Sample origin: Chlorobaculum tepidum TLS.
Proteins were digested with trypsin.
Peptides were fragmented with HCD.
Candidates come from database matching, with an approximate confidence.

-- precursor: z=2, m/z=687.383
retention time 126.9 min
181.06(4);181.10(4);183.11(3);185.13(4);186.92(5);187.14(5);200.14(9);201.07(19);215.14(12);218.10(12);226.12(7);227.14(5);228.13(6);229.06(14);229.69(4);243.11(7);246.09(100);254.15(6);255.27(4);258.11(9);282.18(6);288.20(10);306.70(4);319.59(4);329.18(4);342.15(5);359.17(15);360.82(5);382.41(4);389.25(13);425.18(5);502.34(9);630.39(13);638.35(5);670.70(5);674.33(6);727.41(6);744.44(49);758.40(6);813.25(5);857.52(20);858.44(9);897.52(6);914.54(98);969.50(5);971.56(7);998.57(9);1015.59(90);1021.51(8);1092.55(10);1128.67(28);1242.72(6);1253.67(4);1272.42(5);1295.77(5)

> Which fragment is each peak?
- 288.20: y2
- 389.25: y3
- 502.34: y4
- 630.39: y5
- 744.44: y6
- 857.52: y7
- 914.54: y8
- 1015.59: y9
- 1128.67: y10
- 1242.72: y11
- 246.09: b2
- 359.17: b3
- 727.41: y6-NH3
- 897.52: y8-NH3
- 998.57: y9-NH3
- 229.06: b2-NH3
- 342.15: b3-NH3
- 218.10: a2
- 187.14: int. LT-CO
- 200.14: int. NL-CO
- 215.14: int. LT
- 228.13: int. NL
- 243.11: int. NQ
- 329.18: int. NLT

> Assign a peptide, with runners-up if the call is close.
MNLTGINQITLR
Posterior probability: 99%

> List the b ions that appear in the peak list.
b2 and b3.

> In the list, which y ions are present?
y2, y3, y4, y5, y6, y7, y8, y9, y10 and y11.

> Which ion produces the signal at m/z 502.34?
Ion: y4. m/z: 502.34. Corresponds to the last 4 residues (ITLR), charge 1+.

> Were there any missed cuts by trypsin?
No.